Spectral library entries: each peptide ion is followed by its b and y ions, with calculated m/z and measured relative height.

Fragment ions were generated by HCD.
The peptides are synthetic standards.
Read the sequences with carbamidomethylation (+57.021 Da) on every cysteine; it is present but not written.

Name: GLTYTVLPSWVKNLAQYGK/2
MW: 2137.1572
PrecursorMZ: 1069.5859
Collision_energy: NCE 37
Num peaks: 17
147.11 292 y1
171.11 371 b2
204.13 367 y2
272.16 999 b3
367.20 619 y3
495.26 226 y4
536.27 326 b5
566.29 416 y5
679.38 377 y6
695.88 230 y12^2+
730.40 165 b13^2+
793.42 717 y7
921.52 751 y8
1020.58 281 y9
1206.66 193 y10
1390.75 860 y12
1503.83 299 y13

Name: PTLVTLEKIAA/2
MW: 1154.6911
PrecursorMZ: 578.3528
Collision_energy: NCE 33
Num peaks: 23
161.09 293 y2
199.11 999 b2
274.18 66 y3
312.19 907 b3
373.23 10 y7^2+
402.27 290 y4
411.26 462 b4
422.76 10 y8^2+
441.77 46 b8^2+
498.31 218 b9^2+
512.31 191 b5
531.31 198 y5
533.83 123 b10^2+
625.39 143 b6
644.40 145 y6
745.45 459 y7
754.43 254 b7
844.51 245 y8
882.53 153 b8
957.60 182 y9
995.61 73 b9
1058.65 105 y10
1066.65 10 b10

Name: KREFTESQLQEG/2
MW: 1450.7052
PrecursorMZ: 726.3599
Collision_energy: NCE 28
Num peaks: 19
205.08 38 y2
285.20 43 b2
333.14 258 y3
396.21 18 b6^2+
414.25 27 b3
439.72 24 b7^2+
446.22 77 y4
503.75 334 b8^2+
560.29 495 b9^2+
561.31 74 b4
624.32 999 b10^2+
661.32 34 y6
662.36 68 b5
688.84 917 b11^2+
791.40 235 b6
878.44 92 b7
1006.50 434 b8
1119.58 583 b9
1247.64 109 b10

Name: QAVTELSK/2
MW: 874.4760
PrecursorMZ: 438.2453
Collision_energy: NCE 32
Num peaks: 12
147.11 263 y1
200.10 93 b2
234.14 555 y2
289.16 35 y5^2+
299.17 39 b3
338.70 43 y6^2+
347.23 374 y3
476.27 291 y4
577.32 999 y5
676.39 412 y6
729.38 31 b7
747.42 111 y7

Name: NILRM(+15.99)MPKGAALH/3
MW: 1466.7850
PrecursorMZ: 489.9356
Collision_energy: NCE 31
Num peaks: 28
156.08 999 y1
228.13 114 b2
249.16 5 b4^2+
269.16 50 y2
298.68 6 y6^2+
322.68 48 b5^2+
340.20 19 y3
341.22 15 b3
347.21 93 y7^2+
388.20 8 b6^2+
411.24 22 y4
412.73 7 y8^2+
468.26 210 y5
497.32 29 b4
500.78 6 b8^2+
529.29 31 b9^2+
564.29 24 y10^2+
564.80 40 b10^2+
596.35 71 y6
600.32 67 b11^2+
620.84 135 y11^2+
644.35 60 b5
656.87 94 b12^2+
677.38 12 y12^2+
693.40 81 y7
775.40 163 b6
872.45 6 b7
1000.54 12 b8

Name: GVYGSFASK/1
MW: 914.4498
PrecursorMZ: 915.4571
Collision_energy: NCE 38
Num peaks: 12
147.11 364 y1
157.10 76 b2
234.14 999 y2
305.18 709 y3
320.16 152 b3
377.18 128 b4
452.25 383 y4
464.21 66 b5
539.28 180 y5
596.30 219 y6
611.28 33 b6
759.37 161 y7

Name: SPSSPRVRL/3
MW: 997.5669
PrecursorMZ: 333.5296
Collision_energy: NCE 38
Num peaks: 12
132.10 56 y1
185.09 179 b2
272.12 25 b3
288.20 72 y2
320.72 196 y5^2+
356.19 117 b7^2+
364.23 129 y6^2+
387.27 183 y3
407.75 999 y7^2+
456.27 124 y8^2+
640.43 25 y5
814.49 30 y7

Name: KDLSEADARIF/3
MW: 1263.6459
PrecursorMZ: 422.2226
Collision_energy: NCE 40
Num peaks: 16
166.09 226 y1
244.13 275 b2
253.66 5 y4^2+
279.17 94 y2
357.21 197 b3
435.27 175 y3
444.25 137 b4
493.75 12 b9^2+
506.31 999 y4
511.27 5 y9^2+
573.29 158 b5
621.34 616 y5
644.33 12 b6
692.37 109 y6
759.35 13 b7
821.42 6 y7

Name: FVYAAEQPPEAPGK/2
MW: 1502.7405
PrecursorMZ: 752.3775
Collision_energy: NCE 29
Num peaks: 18
147.11 177 y1
204.13 76 y2
247.14 291 b2
301.19 315 y3
372.22 90 y4
410.21 166 b3
481.24 166 b4
552.28 126 b5
598.32 86 y6
629.31 51 y12^2+
681.32 140 b6
695.37 999 y7
809.38 100 b7
823.43 103 y8
952.47 170 y9
1023.51 279 y10
1094.55 175 y11
1257.61 129 y12

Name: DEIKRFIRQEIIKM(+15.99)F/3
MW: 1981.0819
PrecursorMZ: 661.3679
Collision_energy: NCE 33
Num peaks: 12
166.09 386 y1
245.08 72 b2
313.12 209 y2
441.22 51 y3
462.75 15 y7^2+
529.81 62 b8^2+
593.84 19 b9^2+
642.36 17 b5
658.36 290 b10^2+
714.90 237 b11^2+
771.44 300 b12^2+
835.49 999 b13^2+